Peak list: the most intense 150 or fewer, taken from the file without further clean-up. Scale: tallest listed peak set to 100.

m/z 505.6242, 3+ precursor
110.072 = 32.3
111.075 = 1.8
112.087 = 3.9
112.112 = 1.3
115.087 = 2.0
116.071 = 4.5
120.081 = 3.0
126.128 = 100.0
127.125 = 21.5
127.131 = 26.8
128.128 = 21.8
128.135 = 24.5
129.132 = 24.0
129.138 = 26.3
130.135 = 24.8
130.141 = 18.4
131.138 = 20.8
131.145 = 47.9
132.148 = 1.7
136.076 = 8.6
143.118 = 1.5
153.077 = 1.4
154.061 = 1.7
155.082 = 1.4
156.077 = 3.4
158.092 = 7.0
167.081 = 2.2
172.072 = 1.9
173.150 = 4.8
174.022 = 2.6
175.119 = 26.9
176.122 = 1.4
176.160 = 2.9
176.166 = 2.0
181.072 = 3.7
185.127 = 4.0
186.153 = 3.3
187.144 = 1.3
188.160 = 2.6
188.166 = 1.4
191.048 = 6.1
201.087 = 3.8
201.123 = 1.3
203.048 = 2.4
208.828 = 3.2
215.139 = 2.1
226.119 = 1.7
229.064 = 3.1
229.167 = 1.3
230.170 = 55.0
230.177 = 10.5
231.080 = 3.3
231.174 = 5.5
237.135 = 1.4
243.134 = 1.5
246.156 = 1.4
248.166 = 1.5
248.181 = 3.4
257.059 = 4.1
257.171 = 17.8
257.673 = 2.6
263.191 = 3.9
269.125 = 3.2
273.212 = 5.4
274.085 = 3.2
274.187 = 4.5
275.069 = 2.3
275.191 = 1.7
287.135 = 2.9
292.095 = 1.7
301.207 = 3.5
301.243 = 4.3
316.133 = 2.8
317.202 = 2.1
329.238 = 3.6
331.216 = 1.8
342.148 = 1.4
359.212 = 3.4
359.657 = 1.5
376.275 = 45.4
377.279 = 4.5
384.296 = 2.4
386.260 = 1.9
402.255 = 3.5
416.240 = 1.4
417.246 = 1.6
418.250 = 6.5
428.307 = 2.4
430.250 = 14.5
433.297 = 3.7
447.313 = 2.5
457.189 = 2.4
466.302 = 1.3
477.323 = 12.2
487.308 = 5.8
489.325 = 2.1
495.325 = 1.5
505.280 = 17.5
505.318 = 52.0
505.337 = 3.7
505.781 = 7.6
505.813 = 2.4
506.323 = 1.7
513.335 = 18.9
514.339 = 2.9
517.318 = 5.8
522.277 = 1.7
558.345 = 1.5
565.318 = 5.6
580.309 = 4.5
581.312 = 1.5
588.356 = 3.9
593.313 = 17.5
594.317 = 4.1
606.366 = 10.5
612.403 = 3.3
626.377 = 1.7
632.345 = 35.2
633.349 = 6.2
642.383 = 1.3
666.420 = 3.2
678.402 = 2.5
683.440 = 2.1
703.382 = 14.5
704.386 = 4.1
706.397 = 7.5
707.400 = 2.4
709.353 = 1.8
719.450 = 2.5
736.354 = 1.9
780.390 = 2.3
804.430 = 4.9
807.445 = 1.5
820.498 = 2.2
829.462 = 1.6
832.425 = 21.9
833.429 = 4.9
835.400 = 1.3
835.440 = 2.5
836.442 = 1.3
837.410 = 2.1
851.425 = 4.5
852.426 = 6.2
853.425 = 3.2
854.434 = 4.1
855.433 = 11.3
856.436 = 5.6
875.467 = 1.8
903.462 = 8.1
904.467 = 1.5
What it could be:
* [+229.1629]-STVDAEAVHK[+229.1629] - 99%
Molecular formula: C60[13C]8H113N15[15N]2O21 | Calculated mass: 1513.8506 Da | Explained intensity: 59% | Bonds covered: 9 of 9 | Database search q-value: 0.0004 | Protein: DNA mismatch repair protein Msh6 (MSH6, P52701) | Position in protein: 1343-1352 | Protein's organism: Homo sapiens | Residues the ladder does not order: none
Fragment ions: 110.072 = immonium H | 111.075 = immonium H M+1 | 126.128 = reporter ion | 127.125 = reporter ion | 127.131 = reporter ion | 128.128 = reporter ion | 128.135 = reporter ion | 129.132 = reporter ion | 129.138 = reporter ion | 130.135 = reporter ion | 130.141 = reporter ion | 131.138 = reporter ion | 131.145 = reporter ion | 132.148 = reporter ion M+1 | 230.170 = cleaved tag | 231.174 = cleaved tag M+1 | 257.171 = y2(2+) | 257.673 = y2(2+) M+1 | 317.202 = b1 | 376.275 = y1 | 377.279 = y1 M+1 | 418.250 = b2 | 489.325 = a3 | 495.325 = y2-H2O | 513.335 = y2 | 514.339 = y2 M+1 | 517.318 = b3 | 612.403 = y3 | 632.345 = b4 | 633.349 = b4 M+1 | 666.420 = y4-NH3 | 683.440 = y4 | 703.382 = b5 | 704.386 = b5 M+1 | 804.430 = a6 | 832.425 = b6 | 833.429 = b6 M+1 | 875.467 = a7 | 903.462 = b7 | 904.467 = b7 M+1

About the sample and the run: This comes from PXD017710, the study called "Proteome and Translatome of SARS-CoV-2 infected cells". Species sampled: Homo sapiens. Sample details: run type: fraction series; material: cells; fraction: 2. Proteins were cut into peptides with trypsin. Fragment spectra were generated by HCD and measured on Q Exactive HF.